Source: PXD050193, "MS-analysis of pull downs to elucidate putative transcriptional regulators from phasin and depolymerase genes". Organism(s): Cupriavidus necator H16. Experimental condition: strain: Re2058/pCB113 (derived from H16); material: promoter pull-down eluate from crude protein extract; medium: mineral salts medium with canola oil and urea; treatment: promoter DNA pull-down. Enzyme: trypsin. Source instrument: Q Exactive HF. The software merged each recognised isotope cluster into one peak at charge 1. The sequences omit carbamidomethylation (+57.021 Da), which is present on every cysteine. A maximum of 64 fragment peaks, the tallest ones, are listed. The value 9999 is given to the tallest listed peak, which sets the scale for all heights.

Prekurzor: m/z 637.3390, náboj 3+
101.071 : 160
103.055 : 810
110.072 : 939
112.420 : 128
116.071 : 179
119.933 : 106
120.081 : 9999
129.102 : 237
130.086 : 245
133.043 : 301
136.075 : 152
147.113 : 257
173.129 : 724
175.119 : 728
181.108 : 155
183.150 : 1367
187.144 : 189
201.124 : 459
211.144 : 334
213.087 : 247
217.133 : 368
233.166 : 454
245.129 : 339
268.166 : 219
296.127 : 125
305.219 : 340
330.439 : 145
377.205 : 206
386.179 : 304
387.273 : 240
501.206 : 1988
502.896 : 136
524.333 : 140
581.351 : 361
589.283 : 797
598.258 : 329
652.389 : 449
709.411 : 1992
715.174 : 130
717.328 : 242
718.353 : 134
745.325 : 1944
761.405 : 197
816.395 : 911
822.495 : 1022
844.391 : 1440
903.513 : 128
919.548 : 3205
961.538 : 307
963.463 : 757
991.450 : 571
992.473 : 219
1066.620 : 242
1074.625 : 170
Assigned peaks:
175.119: y1 +R
387.273: y3 +VI
524.333: y4 +H
581.351: y5 +G
652.389: y6 +A
709.411: y7 +G
822.495: y8 +L
919.548: y9 +P
1066.620: y10 +F
386.179: b3 +DRN
501.206: b4 +D
598.258: b5 +P
745.325: b6 +F
844.391: b7 +V
991.450: b8 +F
717.328: a6
816.395: a7
963.463: a8
183.150: internal PL-CO
211.144: internal PL
213.087: internal DP
217.133: internal PF-CO
245.129: internal PF
268.166: internal PLG
110.072: imm. H
120.081: imm. F
Candidate: DRNDPFVFPLGAGHVIR, very high
Chemical formula: C87H132N26O23
Calculated monoisotopic mass: 1908.9959 Da
Precursor error: -0.4 ppm
Share of listed intensity explained: 80%
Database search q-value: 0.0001
Protein match: Peptidyl-prolyl cis-trans isomerase (H16_A2790, Q0K802)
Organism: Cupriavidus necator